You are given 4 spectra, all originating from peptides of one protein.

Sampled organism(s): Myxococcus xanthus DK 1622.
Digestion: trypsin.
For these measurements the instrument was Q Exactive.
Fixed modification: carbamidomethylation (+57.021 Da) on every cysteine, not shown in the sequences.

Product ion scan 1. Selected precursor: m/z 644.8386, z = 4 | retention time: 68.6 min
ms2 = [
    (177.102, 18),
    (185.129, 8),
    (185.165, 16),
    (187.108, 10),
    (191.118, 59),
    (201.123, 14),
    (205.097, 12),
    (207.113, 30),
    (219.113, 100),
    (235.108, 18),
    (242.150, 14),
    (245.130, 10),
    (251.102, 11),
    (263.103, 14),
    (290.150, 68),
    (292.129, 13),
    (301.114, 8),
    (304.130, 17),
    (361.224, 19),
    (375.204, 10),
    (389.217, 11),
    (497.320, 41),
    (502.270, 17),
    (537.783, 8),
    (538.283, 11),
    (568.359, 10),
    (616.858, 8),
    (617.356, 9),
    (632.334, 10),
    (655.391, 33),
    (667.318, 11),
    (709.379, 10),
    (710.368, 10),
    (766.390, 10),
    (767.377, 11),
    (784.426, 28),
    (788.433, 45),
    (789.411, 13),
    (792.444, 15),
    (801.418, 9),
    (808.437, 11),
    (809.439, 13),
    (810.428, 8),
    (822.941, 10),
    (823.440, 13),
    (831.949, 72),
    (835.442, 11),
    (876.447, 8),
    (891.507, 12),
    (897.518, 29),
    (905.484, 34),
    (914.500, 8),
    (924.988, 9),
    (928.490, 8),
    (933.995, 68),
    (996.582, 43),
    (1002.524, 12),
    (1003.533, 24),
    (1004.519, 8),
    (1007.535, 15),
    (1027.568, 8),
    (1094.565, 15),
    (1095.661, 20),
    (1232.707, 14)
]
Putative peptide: FAAVSSFGFSGTNAHVVLESAPRPK
Certainty: confident, 99%
Assigned peaks:
ion	m/z
int FG-CO	177.102
int VS	187.108
a2	191.118
int FG	205.097
int SF-CO	207.113
b2	219.113
int SF	235.108
int AAV	242.150
b3	290.150
int SFG	292.129
a4	361.224
b4	389.217
y4	497.320
y5	568.359
y11^2	616.858
y11^2+i	617.356
y6	655.391
b8	767.377
y7	784.426
y15^2	788.433
y24^3	810.428
y16-H2O^2	822.941
y16-NH3^2	823.440
y16^2	831.949
y8	897.518
y17^2	905.484
y18-H2O^2	924.988
y18^2	933.995
y9	996.582
y19^2	1007.535
y21^2	1094.565
y10	1095.661
y11	1232.707

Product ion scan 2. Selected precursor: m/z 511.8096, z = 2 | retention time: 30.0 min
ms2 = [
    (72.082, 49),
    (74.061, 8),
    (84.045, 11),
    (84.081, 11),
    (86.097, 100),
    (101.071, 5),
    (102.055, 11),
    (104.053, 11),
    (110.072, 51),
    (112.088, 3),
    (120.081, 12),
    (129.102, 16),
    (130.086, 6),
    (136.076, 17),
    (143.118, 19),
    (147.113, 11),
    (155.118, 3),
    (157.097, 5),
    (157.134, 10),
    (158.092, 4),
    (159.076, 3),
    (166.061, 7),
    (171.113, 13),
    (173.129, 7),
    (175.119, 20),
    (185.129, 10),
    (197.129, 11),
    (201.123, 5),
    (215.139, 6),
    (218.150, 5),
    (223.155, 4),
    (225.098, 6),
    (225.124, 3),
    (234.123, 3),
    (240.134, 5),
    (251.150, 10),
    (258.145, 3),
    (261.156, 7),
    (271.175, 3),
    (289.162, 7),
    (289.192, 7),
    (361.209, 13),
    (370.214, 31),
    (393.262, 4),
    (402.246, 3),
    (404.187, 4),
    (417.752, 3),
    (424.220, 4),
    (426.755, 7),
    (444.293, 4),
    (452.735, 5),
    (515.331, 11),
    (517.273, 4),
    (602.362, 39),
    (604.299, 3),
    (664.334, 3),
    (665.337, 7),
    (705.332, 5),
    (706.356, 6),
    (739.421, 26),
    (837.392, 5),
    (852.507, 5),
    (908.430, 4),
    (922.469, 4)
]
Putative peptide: GIIHSAGVLR
Certainty: confident, 99%
Assigned peaks:
ion	m/z
V immonium	72.082
L/I immonium	86.097
H immonium	110.072
R-NH3 immonium	112.088
int GV-CO	129.102
a2	143.118
int GV	157.097
y1-NH3	158.092
int SA	159.076
b2	171.113
y1	175.119
int IH-CO	223.155
int HS	225.098
int IH	251.150
y2-NH3	271.175
y7-H2O^2	361.209
y7^2	370.214
y8-H2O^2	417.752
y8^2	426.755
y4	444.293
y5	515.331
y6	602.362
y7	739.421
y8	852.507

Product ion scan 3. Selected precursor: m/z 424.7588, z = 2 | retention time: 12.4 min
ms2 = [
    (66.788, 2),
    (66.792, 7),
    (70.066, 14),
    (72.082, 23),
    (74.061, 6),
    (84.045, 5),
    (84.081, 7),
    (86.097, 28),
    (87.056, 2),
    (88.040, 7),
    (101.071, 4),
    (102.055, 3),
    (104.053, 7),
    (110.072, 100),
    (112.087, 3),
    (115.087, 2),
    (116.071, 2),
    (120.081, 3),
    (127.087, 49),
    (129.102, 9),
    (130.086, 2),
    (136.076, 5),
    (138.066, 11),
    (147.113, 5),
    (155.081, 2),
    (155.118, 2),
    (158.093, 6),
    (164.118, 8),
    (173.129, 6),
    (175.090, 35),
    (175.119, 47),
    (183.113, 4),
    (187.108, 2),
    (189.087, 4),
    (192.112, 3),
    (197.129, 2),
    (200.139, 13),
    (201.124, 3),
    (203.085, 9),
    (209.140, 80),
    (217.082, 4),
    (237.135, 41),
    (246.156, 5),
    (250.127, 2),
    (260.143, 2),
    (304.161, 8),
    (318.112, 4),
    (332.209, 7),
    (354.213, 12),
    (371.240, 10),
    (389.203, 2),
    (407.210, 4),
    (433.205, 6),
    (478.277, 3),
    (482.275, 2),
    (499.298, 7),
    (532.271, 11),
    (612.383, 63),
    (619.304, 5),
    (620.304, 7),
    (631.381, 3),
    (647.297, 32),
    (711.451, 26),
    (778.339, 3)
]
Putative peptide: HVLQPVR
Certainty: confident, 99%
Assigned peaks:
ion	m/z
P immonium	70.066
V immonium	72.082
Q-NH3 immonium	84.045
L/I immonium	86.097
Q immonium	101.071
H immonium	110.072
R-NH3 immonium	112.087
y1-NH3	158.093
y1	175.119
int PV	197.129
a2	209.140
b2	237.135
b3-H2O	332.209
y3-NH3	354.213
y3	371.240
b4	478.277
y4-NH3	482.275
y4	499.298
y5	612.383
y6	711.451

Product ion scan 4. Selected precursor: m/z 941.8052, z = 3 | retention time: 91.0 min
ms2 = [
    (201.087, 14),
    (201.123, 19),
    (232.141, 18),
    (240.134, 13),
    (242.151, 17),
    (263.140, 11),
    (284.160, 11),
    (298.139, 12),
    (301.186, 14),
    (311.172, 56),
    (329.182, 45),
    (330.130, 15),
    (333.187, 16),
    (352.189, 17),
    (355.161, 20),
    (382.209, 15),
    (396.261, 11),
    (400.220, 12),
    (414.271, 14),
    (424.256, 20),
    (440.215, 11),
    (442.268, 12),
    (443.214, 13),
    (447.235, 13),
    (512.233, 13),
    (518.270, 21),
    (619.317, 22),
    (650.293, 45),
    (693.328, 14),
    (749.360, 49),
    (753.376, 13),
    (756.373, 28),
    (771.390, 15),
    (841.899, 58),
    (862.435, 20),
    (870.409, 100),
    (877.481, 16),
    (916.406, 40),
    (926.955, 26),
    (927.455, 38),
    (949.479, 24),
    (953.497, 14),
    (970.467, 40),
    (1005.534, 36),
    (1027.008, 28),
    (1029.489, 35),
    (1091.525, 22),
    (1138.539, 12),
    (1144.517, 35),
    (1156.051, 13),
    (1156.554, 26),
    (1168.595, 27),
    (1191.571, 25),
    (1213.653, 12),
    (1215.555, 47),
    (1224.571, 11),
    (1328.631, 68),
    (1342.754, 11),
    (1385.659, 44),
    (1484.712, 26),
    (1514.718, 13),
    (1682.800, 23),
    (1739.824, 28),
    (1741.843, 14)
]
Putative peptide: LAGSIAEELSLGPAEGLADICHTANTGR
Certainty: confident, 99%
Assigned peaks:
ion	m/z
int AE	201.087
int SI	201.123
y2	232.141
b3	242.151
int PAE	298.139
a4	301.186
b4-H2O	311.172
b4	329.182
int AEE	330.130
y3	333.187
int GPAE	355.161
a5	414.271
b5-H2O	424.256
b5	442.268
int IAEE	443.214
y4	447.235
y5	518.270
y6	619.317
y13^2	693.328
b8-H2O	753.376
y7	756.373
b8	771.390
y16^2	841.899
y17^2	870.409
y8	916.406
y18^2	926.955
y18^2+i	927.455
b10-H2O	953.497
y19^2	970.467
y20^2	1027.008
y9	1029.489
y21^2	1091.525
y10	1144.517
y22^2	1156.051
y22^2+i	1156.554
y23^2	1191.571
y11	1215.555
y12	1328.631
y13	1385.659
y14	1514.718
y16	1682.800
y17	1739.824

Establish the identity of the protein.
Polyketide synthase type I (MXAN_4298, Q1D4F0).